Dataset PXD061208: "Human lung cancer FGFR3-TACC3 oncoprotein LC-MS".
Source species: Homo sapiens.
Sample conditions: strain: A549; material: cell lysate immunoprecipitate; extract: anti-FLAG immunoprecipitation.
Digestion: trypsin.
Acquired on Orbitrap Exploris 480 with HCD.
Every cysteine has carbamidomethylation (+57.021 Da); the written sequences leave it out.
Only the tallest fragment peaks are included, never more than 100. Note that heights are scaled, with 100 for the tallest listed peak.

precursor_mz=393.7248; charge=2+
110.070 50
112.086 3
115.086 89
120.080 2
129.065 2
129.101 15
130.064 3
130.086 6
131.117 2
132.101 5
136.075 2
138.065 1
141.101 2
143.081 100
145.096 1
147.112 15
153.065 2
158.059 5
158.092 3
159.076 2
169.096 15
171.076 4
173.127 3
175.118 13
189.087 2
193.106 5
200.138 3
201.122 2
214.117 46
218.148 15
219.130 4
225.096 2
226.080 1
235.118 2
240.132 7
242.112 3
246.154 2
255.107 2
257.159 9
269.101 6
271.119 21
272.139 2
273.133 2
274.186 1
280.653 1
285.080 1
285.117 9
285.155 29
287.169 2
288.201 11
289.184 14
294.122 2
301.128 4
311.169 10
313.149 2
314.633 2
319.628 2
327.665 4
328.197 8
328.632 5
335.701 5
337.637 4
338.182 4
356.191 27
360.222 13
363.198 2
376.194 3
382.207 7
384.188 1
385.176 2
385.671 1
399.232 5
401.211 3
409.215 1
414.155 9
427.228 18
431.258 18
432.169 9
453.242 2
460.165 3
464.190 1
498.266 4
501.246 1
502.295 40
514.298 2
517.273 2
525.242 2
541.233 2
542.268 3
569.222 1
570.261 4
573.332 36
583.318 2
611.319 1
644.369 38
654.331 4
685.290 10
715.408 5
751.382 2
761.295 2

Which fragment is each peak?
m/z 143.081: b2
m/z 115.086: a2
m/z 214.117: b3
m/z 502.295: y6
m/z 644.369: y8
m/z 573.332: y7
m/z 285.155: b4
m/z 356.191: b5
m/z 427.228: b6
m/z 431.258: y5
m/z 129.101: y1-H2O
m/z 147.112: y1
m/z 218.148: y2
m/z 289.184: y3
m/z 360.222: y4
m/z 257.159: a4
m/z 328.197: a5
m/z 130.086: y1-NH3
m/z 399.232: a6
m/z 715.408: y9
m/z 498.266: b7
m/z 338.182: b5-H2O
m/z 200.138: y2-H2O
m/z 201.122: y2-NH3
m/z 287.169: y7²⁺
m/z 409.215: b6-H2O

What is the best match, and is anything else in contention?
{"AAAAAAAAAK": 0.99}

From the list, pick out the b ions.
b2, b3, b4, b5, b6 and b7.

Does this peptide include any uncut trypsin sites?
Count: 0.

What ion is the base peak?
The peak at m/z 143.081 is the ion b2, which here means the first 2 residues (AA), charge 1+.

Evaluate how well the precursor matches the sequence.
Theory gives m/z 393.7271; the error is then -5.7 ppm.